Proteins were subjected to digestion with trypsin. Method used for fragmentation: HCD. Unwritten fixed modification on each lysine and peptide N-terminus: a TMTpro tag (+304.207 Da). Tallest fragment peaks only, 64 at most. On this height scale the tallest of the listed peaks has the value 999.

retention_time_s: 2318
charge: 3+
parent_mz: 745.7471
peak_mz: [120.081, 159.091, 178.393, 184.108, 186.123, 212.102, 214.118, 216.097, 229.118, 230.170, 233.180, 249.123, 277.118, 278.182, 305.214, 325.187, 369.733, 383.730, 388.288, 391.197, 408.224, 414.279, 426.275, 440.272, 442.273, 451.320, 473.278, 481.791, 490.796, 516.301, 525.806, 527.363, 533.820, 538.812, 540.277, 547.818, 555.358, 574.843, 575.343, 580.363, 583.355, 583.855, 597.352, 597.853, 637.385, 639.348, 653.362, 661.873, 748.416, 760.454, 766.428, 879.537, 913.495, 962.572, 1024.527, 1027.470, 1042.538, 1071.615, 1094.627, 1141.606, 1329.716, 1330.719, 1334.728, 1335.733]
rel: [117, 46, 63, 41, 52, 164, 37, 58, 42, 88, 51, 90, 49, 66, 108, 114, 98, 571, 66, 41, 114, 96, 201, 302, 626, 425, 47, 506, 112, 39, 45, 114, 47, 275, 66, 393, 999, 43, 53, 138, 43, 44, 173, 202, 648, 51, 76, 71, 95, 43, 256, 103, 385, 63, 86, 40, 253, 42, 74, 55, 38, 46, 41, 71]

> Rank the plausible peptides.
HLPNLTNVEFEGEK (prob. 99%)

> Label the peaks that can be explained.
y1: 451.320
y2: 580.363
y3: 637.385
y4: 766.428
y5: 913.495
y6: 1042.538
y7: 1141.606
b1: 442.273
b2: 555.358
b2++: 278.182
b4++: 383.730
b5: 879.537
b5++: 440.272
b6++: 490.796
b7: 1094.627
b7++: 547.818
b8++: 597.352
b9++: 661.873
y4-H2O: 748.416
y6-H2O: 1024.527
b6-H2O: 962.572
b6-H2O++: 481.791
b7-H2O++: 538.812
b9-NH3++: 653.362
a1: 414.279
a2: 527.363
PN-CO internal: 184.108
NV-CO internal: 186.123
PN internal: 212.102
NV internal: 214.118
TN internal: 216.097
VE internal: 229.118
EF-CO internal: 249.123
EF internal: 277.118
LPN internal: 325.187
PNLTN internal: 540.277
PNLTNV internal: 639.348
imm F: 120.081
cleaved tag: 305.214
b8++ isotope: 597.853

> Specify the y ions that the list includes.
y1, y2, y3, y4, y5, y6 and y7.

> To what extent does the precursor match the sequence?
The calculated m/z comes out at 745.7470, for an error of +0.1 ppm.